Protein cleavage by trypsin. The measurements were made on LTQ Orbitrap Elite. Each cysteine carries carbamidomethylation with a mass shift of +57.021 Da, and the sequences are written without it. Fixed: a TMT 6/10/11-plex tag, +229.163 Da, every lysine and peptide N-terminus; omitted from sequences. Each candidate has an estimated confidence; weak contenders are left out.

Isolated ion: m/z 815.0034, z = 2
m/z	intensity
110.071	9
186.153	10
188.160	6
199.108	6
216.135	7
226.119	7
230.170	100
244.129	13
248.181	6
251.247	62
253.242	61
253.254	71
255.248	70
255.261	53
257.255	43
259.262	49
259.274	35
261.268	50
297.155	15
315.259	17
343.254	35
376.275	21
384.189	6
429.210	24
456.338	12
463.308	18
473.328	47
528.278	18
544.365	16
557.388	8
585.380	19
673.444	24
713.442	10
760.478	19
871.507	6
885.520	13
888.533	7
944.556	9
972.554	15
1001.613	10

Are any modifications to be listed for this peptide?
No reportable modification.

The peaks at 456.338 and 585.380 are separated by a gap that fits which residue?
The spacing of 129.042 matches glutamate (E), whose residue mass is 129.043.

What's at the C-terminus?
Lysine, i.e. K.

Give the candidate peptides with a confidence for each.
  IIEQTASIAPK, probability 99%

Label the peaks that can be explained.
[(230.170, "intact tag"), (315.259, "a1+"), (343.254, "b1+"), (376.275, "y1+"), (456.338, "b2+"), (473.328, "y2+"), (544.365, "y3+"), (557.388, "a3+"), (585.380, "b3+"), (713.442, "b4+"), (885.520, "b6+"), (944.556, "a7+"), (972.554, "b7+")]

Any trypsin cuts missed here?
None were missed.

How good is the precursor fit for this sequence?
From the calculated m/z, 815.0030, an error of +0.5 ppm follows.

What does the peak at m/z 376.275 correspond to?
m/z 376.275, ion y1+, the last residue (K), charge 1+.